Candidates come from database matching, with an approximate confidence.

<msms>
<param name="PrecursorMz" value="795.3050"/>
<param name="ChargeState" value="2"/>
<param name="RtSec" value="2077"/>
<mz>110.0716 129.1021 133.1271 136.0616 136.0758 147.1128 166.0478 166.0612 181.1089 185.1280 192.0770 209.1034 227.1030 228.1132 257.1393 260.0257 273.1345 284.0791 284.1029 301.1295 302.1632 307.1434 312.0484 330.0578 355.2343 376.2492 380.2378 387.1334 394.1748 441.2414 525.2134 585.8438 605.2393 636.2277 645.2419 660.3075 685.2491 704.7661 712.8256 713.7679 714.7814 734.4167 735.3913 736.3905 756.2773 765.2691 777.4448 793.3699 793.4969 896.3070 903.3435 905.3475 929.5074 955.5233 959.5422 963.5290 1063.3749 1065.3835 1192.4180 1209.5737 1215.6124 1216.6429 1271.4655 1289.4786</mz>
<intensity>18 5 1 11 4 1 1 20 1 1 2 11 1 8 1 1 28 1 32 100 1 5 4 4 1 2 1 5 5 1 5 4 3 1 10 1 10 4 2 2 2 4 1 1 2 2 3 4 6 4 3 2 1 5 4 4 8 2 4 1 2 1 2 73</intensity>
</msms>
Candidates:
1. YHPEC(cam)FAC(cam)MSC(cam)K [confident, 99%]
Elemental formula: C66H96N18O20S4 | Calculated mass: 1588.5931 Da | Mass error: +1.5 ppm | Intensity explained: 66% | Protein match: LIM domain kinase 2 (LIMK2, P53671) | Species: Homo sapiens | Neutral mass: 1588.595 Da
Peak assignments:
  110.07 imm(H)
  129.10 y1-H2O
  136.08 imm(Y)
  147.11 y1
  227.10 internal PE
  273.13 a2
  301.13 b2
  307.14 y2
  387.13 internal PEC(cam)
  394.17 y3
  525.21 y4
  605.24 internal PEC(cam)FA
  636.23 y10-H2O++
  645.24 y10++
  685.25 y5
  704.77 y11-H2O++
  713.77 y11++
  756.28 y6
  765.27 internal PEC(cam)FAC(cam)
  903.34 y7
  905.35 b7
  1063.37 y8
  1065.38 b8
  1192.42 y9
  1271.47 y10-H2O
  1289.48 y10

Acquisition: The material is from Homo sapiens. Sample conditions: extract: whole proteome; method: triplex SILAC (light/medium/heavy), basic reversed-phase fractionation, Q Exactive; silac mix: light DMSO, medium lenalidomide 1 uM, heavy lenalidomide 10 uM; fraction: 03. The protease used was trypsin. The fragments were produced by HCD.